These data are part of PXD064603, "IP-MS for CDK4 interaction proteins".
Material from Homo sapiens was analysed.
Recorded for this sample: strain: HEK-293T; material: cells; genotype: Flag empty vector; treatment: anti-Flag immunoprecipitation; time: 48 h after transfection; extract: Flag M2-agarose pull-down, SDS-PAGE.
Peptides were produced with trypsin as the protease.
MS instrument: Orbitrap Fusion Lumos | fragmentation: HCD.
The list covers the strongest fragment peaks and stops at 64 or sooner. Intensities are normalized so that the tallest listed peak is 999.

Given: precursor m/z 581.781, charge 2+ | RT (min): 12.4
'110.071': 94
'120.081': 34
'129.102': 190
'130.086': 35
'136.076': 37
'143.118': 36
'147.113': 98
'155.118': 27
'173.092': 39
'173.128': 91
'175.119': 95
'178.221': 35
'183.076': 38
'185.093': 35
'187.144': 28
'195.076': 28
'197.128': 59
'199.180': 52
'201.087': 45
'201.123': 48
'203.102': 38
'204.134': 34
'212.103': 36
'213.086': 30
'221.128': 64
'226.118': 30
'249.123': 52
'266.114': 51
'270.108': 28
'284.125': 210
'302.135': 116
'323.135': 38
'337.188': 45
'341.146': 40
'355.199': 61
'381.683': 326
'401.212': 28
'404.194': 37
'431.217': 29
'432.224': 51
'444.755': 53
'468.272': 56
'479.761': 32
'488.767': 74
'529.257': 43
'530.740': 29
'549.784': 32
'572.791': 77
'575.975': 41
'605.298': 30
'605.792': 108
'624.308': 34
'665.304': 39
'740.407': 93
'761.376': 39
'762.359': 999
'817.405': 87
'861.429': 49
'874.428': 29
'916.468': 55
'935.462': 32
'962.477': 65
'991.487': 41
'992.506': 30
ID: EATVPC(pam)SATGR
Probability correct: 0.70
Not ruled out: other, probability 0.30
Measured neutral mass: 1161.547 Da
Marked peaks: y1 (175.12), y6 (665.30), y7 (762.36), y7²⁺ (381.68), y8 (861.43), y8²⁺ (431.22), y9 (962.48), b2 (201.09), b3 (302.14), b2-H2O (183.08), b3-H2O (284.13), a2 (173.09), internal-TV-CO (173.13), internal-VP (197.13), internal-TV (201.12)